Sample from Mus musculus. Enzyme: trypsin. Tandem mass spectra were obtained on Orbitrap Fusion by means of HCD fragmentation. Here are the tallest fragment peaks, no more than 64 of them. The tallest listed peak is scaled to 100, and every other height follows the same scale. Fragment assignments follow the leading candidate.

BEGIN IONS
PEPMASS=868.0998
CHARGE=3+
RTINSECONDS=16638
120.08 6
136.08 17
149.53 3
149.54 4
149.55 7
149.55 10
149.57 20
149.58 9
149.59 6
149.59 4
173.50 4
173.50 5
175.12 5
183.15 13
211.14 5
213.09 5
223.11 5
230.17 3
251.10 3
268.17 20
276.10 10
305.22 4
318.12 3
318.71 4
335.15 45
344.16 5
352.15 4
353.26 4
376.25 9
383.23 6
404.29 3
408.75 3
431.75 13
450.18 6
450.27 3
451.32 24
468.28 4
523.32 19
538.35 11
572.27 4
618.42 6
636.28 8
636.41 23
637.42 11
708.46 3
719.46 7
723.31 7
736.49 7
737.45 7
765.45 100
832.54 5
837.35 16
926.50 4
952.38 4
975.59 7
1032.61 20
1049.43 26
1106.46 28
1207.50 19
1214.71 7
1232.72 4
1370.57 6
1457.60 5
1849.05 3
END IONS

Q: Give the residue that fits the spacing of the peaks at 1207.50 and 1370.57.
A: With a residue mass of 163.06, tyrosine (Y) matches the gap of 163.07.

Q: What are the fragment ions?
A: 175.12 y1 | 335.15 y2 | 450.18 y3 | 636.28 y5 | 723.31 y6 | 837.35 y7 | 952.38 y8 | 1049.43 y9 | 1106.46 y10 | 1207.50 y11 | 1370.57 y12 | 1457.60 y13 | 376.25 b1 | 523.32 b2 | 636.41 b3 | 765.45 b4 | 975.59 b6 | 1032.61 b7 | 1232.72 b9 | 318.12 y2-NH3 | 1214.71 b9-H2O | 737.45 a4 | 183.15 internal PL-CO | 211.14 internal PL | 213.09 internal PD | 223.11 internal SY-CO | 251.10 internal SY | 268.17 internal PLG | 352.15 internal SYT | 468.28 internal PLGLS | 120.08 imm F | 136.08 imm Y | 305.22 cleaved tag

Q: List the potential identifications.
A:
1. [+304.2071]-AFLEPLGLSYTGPDNSSVDC[+57.0215]R	0.99
Apparently also in the isolation window: [+304.2071]-SLLTLEDNELGSGNFGTVK[+304.2071], 3+, precursor 868.15. Ions: 451.32 y1 | 618.42 b3 | 708.46 y4 | 719.46 b4 | 832.54 b5